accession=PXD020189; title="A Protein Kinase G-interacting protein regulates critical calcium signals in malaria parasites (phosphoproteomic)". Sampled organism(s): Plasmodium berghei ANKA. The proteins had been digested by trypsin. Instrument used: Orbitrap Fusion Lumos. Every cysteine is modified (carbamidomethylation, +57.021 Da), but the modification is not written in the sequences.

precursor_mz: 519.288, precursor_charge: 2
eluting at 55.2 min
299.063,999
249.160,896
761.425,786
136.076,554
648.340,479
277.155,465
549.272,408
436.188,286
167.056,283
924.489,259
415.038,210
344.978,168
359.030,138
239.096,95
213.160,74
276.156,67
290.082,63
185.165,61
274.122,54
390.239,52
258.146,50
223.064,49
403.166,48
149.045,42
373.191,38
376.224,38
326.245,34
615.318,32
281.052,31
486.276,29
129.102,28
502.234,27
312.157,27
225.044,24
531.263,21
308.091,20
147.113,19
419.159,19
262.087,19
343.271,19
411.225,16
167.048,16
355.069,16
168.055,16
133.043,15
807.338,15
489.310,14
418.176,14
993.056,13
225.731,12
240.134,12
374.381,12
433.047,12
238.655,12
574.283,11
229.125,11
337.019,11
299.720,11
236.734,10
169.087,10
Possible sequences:
1) IYIVLCEK (99%)
Mods: only the fixed ones
Monoisotopic mass: 1036.5627 Da
Explained intensity: 68%
Bond coverage: 7 of 7
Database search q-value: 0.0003
Observed mass: 1036.561 Da
Residues whose order the peaks leave open: none
Peaks accounted for: 129.102 -> y1-H2O | 133.043 -> C(cam) immonium | 136.076 -> Y immonium | 147.113 -> y1 | 185.165 -> internal IV-CO | 213.160 -> internal IV | 249.160 -> a2 | 258.146 -> y2-H2O | 262.087 -> internal CE-CO | 274.122 -> internal LC | 276.156 -> y2 | 277.155 -> b2 | 290.082 -> internal CE | 326.245 -> internal IVL | 373.191 -> internal VLC | 376.224 -> internal YIV | 390.239 -> b3 | 403.166 -> internal LCE | 418.176 -> y3-H2O | 419.159 -> y3-NH3 | 436.188 -> y3 | 486.276 -> internal IVLC | 489.310 -> b4 | 502.234 -> internal VLCE | 531.263 -> y4-H2O | 549.272 -> y4 | 648.340 -> y5 | 761.425 -> y6 | 924.489 -> y7